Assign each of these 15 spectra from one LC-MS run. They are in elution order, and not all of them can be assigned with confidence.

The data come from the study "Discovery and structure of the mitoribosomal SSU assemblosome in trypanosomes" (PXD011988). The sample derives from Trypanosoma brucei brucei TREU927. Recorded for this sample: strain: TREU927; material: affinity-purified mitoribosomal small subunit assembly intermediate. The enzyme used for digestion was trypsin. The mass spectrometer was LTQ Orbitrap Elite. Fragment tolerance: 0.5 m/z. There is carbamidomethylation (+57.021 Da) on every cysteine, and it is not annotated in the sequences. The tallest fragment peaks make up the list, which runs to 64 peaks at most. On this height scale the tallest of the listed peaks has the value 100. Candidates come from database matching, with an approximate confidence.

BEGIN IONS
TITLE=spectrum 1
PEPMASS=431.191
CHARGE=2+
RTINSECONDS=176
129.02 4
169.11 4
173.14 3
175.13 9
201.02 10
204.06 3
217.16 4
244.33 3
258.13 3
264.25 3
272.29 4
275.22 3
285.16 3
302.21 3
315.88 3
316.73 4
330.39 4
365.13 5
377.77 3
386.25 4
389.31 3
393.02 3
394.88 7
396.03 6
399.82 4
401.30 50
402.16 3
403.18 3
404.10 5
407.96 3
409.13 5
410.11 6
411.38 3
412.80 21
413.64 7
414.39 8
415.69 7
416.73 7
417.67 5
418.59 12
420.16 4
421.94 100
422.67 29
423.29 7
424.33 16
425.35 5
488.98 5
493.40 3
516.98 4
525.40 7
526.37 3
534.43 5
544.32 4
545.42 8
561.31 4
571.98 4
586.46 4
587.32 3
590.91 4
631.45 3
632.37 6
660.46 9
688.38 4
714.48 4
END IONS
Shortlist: no confident match
Measured neutral mass: 860.367 Da

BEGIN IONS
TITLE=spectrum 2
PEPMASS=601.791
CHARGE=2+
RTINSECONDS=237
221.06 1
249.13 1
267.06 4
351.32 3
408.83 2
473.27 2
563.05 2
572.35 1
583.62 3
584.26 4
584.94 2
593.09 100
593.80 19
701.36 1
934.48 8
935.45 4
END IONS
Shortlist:
- QEEDEIQRR [90%]
PTMs: none; Source protein: Large ribosomal subunit protein mL43 (Tb04.3I12.430, Q583E5); Residues: 154-162; Measured neutral mass: 1201.567 Da
Peak assignments:
351.32 → y5^2
473.27 → y7^2
593.09 → precursor-H2O^2

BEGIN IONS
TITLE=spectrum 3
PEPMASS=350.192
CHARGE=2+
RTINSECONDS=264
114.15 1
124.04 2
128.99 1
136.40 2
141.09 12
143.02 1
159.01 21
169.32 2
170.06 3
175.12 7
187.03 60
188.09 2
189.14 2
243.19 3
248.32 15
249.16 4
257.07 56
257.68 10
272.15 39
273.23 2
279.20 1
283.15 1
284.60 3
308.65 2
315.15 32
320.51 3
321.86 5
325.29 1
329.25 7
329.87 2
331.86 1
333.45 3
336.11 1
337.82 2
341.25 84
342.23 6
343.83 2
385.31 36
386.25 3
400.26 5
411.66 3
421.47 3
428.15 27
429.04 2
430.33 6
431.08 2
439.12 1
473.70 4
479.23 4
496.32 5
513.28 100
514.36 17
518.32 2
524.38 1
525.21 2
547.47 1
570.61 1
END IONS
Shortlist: no peptide assigned
Measured neutral mass: 698.369 Da

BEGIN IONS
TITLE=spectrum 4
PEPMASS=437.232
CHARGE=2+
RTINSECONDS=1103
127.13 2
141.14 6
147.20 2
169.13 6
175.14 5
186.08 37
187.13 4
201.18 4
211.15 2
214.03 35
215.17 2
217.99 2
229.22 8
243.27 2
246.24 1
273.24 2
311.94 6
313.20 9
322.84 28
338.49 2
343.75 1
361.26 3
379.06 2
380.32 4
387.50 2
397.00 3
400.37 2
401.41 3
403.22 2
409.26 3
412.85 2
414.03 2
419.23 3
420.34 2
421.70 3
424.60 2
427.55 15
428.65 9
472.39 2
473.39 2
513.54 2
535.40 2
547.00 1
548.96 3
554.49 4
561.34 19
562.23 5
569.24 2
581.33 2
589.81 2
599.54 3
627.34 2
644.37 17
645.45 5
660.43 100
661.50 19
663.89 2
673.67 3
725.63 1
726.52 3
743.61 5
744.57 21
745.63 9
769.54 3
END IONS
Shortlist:
- NVVEAWR [45%]
Measured neutral mass: 872.449 Da
Peak assignments:
175.14 → y1
186.08 → a2
214.03 → b2
313.20 → b3
361.26 → y2
380.32 → y6^2
561.34 → y4
562.23 → y4 isotope
660.43 → y5
661.50 → y5 isotope

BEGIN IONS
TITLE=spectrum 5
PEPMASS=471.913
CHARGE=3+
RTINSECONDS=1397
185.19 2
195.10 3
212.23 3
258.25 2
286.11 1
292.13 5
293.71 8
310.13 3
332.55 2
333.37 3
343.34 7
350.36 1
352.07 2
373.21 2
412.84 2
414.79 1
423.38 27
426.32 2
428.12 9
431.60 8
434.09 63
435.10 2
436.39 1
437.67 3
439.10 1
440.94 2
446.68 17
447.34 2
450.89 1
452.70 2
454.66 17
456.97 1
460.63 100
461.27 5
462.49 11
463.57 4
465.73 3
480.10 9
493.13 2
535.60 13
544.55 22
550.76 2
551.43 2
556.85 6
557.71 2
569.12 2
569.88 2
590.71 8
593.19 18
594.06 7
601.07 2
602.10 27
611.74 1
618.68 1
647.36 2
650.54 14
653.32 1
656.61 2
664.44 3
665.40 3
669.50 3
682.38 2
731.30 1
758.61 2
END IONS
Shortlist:
- NPDELCVAALRR [99%]
PTMs: only the fixed ones; Source protein: Uncharacterized protein (Tb05.1P6.850, Q57ZP1); Residues: 92-103; Measured neutral mass: 1412.717 Da
Peak assignments:
195.10 → b2-NH3
212.23 → b2
310.13 → b3-NH3
343.34 → y6^2
423.38 → y7^2
428.12 → a4 or y11-H2O^3
434.09 → y11^3
480.10 → y8^2
544.55 → y9^2
602.10 → y10^2
650.54 → y11^2

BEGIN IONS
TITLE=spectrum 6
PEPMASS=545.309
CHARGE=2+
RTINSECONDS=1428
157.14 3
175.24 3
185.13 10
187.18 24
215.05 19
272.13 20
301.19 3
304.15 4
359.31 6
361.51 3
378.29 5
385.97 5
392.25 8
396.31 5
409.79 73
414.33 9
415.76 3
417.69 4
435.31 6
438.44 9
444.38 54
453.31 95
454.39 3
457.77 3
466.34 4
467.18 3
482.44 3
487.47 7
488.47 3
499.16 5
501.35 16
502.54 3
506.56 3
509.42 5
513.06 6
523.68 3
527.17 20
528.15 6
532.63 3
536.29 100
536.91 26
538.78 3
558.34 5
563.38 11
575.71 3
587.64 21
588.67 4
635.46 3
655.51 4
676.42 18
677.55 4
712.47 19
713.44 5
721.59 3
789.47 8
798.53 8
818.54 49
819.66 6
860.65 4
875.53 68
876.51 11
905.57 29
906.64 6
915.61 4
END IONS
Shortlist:
- ALSPYAQALR [85%]
PTMs: none; Source protein: PROP1-like PPR domain-containing protein (TB927.1.2990, Q4GYS4); Residues: 11-20; Measured neutral mass: 1088.603 Da
Peak assignments:
175.24 → y1
185.13 → b2
272.13 → b3
359.31 → y3
409.79 → y7^2
444.38 → y8-H2O^2
453.31 → y8^2
487.47 → y4
536.29 → precursor-H2O^2
558.34 → y5
721.59 → y6
818.54 → y7
819.66 → y7 isotope
905.57 → y8
906.64 → y8 isotope
915.61 → b9

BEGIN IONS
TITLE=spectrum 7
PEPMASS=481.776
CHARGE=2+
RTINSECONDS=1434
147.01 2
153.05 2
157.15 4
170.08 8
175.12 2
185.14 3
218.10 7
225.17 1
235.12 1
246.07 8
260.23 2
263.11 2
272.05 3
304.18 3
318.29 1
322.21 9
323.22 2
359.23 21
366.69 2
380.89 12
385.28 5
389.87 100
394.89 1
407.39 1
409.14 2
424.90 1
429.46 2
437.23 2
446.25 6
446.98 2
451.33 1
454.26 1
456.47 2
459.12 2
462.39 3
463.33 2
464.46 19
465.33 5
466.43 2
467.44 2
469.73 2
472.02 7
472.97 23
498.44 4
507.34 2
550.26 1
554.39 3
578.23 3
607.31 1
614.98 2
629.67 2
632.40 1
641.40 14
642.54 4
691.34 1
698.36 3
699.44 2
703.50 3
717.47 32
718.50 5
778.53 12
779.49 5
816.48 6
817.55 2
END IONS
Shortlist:
- ALHSFFLK [98%]
PTMs: none; Source protein: DUF4460 domain-containing protein (Tb09.160.1280, Q38FQ8); Residues: 5-12; Measured neutral mass: 961.537 Da
Peak assignments:
147.01 → y1
157.15 → a2
185.14 → b2
304.18 → b3-H2O
322.21 → b3
380.89 → y6-H2O^2
389.87 → y6^2
472.97 → precursor-H2O^2
554.39 → y4
641.40 → y5
642.54 → y5 isotope
703.50 → b6
778.53 → y6
779.49 → y6 isotope
816.48 → b7
817.55 → b7 isotope

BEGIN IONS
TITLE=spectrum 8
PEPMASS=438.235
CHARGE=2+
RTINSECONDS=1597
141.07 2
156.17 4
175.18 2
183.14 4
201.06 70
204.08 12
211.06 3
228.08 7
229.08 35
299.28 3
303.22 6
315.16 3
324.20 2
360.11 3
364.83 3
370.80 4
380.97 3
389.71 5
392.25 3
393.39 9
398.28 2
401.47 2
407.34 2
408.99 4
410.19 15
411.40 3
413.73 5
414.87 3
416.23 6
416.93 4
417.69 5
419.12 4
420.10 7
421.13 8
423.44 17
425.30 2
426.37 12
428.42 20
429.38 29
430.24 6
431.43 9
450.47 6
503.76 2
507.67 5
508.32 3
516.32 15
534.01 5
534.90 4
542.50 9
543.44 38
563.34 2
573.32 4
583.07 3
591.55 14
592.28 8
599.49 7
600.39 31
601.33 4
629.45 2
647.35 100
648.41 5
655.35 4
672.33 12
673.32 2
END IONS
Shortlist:
- DIMNVVGK [60%]
Measured neutral mass: 874.455 Da
Peak assignments:
201.06 → a2
204.08 → y2
211.06 → b2-H2O
229.08 → b2
303.22 → y3
360.11 → b3
429.38 → precursor-H2O^2
516.32 → y5
573.32 → b5
647.35 → y6
648.41 → y6 isotope
655.35 → b6-NH3
672.33 → b6
673.32 → b6 isotope

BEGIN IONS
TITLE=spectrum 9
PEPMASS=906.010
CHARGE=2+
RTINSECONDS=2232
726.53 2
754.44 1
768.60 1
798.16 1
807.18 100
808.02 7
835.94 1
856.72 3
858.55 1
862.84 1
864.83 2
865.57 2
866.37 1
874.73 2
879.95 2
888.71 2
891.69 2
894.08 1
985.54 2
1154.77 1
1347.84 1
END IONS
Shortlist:
- VVPPAPVEQDALAVHIR [50%]
Measured neutral mass: 1810.005 Da
Peak assignments:
807.18 → y15^2
856.72 → y16^2

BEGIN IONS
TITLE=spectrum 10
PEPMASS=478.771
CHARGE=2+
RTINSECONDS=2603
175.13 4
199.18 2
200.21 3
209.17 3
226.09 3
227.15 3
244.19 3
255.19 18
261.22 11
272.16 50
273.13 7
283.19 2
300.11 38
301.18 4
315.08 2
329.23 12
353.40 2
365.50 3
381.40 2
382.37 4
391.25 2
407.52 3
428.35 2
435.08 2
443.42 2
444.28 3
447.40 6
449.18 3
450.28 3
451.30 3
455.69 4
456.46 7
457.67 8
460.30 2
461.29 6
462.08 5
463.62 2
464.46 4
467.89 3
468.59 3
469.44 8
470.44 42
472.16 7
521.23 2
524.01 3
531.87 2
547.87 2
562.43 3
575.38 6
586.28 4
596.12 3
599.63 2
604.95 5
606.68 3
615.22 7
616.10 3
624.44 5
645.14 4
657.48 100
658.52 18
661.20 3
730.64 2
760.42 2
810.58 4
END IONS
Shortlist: no reliable match
Measured neutral mass: 955.527 Da

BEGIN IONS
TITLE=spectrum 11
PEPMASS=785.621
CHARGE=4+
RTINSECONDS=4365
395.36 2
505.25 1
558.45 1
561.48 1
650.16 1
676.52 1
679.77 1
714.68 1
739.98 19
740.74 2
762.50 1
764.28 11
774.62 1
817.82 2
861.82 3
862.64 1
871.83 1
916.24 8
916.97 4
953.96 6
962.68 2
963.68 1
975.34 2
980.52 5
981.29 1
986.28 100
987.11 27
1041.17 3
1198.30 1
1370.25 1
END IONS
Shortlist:
- MNIFSFGRESMCSFSATEGKESVPLTAR [45%]
- RVAHWNMVDGVALCATHDKVESSAGGESR [10%]
The fragments do not clearly separate these candidates.
Measured neutral mass: 3138.455 Da
Peak assignments, taking the likeliest candidate:
953.96 → b8
986.28 → y18^2

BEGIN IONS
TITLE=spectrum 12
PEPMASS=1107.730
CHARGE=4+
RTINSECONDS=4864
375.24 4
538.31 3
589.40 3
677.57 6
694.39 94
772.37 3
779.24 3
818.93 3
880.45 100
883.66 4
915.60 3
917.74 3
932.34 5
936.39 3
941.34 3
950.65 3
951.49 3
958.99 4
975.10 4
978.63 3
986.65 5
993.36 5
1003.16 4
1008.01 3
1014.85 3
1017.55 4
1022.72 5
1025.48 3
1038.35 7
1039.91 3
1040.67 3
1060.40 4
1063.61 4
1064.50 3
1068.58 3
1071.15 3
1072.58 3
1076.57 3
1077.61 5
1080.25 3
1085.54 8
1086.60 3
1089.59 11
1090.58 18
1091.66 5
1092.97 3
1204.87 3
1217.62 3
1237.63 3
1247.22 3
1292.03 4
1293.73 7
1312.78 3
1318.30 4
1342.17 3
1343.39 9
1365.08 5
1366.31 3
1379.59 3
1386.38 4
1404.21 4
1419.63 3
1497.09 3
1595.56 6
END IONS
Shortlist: unidentified
Measured neutral mass: 4426.891 Da

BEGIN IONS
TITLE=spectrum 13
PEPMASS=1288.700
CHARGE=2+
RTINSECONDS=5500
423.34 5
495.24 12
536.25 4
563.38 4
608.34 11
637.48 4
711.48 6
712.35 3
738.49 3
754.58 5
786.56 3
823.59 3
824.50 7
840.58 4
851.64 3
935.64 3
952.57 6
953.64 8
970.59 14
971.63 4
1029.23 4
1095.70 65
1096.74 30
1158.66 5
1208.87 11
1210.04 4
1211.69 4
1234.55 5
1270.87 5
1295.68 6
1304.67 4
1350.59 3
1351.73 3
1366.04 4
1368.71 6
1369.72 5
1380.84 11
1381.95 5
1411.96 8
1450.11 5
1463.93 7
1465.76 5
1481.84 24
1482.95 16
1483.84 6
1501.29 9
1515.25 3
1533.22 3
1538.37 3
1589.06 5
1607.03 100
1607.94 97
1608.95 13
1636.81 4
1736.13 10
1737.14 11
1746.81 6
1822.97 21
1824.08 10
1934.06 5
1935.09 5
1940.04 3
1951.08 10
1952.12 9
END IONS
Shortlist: no reliable match
Measured neutral mass: 2575.385 Da

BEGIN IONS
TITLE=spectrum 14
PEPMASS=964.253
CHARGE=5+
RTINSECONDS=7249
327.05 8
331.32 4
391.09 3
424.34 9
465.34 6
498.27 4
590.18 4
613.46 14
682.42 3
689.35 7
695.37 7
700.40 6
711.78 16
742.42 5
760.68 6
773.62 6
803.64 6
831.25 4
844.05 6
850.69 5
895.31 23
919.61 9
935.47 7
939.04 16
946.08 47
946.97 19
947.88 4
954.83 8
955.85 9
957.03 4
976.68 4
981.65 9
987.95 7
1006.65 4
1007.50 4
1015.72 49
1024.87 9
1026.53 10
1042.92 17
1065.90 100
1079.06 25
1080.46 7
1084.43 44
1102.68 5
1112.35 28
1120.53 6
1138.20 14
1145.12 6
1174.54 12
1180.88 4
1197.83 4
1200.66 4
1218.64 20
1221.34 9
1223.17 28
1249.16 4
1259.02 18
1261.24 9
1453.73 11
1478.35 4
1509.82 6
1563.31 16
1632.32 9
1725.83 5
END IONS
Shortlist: unknown
Measured neutral mass: 4816.229 Da

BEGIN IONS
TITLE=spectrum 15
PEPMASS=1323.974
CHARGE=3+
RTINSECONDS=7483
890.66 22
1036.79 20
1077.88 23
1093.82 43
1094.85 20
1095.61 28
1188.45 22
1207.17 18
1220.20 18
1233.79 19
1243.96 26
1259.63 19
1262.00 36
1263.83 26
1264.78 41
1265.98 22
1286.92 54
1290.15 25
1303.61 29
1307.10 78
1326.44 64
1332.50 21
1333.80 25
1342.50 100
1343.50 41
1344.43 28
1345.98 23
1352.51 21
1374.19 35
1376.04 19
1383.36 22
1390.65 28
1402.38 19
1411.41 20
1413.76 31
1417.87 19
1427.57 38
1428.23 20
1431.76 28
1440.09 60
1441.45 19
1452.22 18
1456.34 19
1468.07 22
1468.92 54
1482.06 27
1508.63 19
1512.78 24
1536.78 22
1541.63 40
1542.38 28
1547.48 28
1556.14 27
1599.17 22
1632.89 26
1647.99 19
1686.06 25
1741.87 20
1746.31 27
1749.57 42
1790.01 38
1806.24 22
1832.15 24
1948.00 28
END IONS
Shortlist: no peptide assigned
Measured neutral mass: 3968.900 Da